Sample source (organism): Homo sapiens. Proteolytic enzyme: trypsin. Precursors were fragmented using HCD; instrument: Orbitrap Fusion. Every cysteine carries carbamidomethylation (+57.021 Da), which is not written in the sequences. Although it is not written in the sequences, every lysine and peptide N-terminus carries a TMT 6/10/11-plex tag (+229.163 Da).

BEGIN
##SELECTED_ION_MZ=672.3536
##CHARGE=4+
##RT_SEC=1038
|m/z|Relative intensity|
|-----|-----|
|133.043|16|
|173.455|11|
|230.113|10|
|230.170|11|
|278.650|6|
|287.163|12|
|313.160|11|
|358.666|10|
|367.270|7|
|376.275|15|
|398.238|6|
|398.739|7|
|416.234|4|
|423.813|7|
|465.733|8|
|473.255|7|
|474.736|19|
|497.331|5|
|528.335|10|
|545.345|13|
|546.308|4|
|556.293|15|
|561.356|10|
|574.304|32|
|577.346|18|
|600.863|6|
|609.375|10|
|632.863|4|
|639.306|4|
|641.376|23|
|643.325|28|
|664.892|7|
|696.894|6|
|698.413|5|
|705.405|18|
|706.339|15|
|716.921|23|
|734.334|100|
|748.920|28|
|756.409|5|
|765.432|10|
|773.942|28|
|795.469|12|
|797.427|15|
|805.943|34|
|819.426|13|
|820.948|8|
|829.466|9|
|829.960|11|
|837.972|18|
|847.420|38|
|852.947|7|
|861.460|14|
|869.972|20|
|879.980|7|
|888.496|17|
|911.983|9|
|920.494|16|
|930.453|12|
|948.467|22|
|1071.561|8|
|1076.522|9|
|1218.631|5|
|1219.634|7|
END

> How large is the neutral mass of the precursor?
2685.385 Da, from (m/z − 1.00728) × 4.

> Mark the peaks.
y1 +K: 376.275
y2^2+ +K: 367.270
y3^2+ +L: 423.813
y4^2+ +M(ox): 497.331
y5^2+ +C: 577.346
y6^2+ +Q: 641.376
y7^2+ +Q: 705.405
y8^2+ +S: 748.920
y9^2+ +N: 805.943
y10^2+ +Q: 869.972
y11^2+ +T: 920.494
b2 +GE: 416.234
b3 +G: 473.255
b4 +T: 574.304
b5 +C: 734.334
b6 +I: 847.420
b7 +T: 948.467
b8 +Q: 1076.522
y5-64^2+: 545.345
y6-64^2+: 609.375
y6-17^2+: 632.863
y7-17^2+: 696.894
y8-64^2+: 716.921
y9-64^2+: 773.942
y9-17^2+: 797.427
y10-64^2+: 837.972
y10-17^2+: 861.460
y11-64^2+: 888.496
y11-17^2+: 911.983
b4-18: 556.293
b7-18: 930.453
a4: 546.308
a5: 706.339
a6: 819.426
internal TQ: 230.113
immonium C(cam): 133.043
whole tag: 230.170

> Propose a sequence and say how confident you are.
{"GEGTCITQNSQQCM(ox)LKK": "99%"}
Probably co-isolated: GQLPSGSSQFPHGQK, charge 3, m/z 671.70; its peaks: b3 528.335, y3 561.356, y4 698.413, y5 795.469, b9 1071.561, b10 1218.631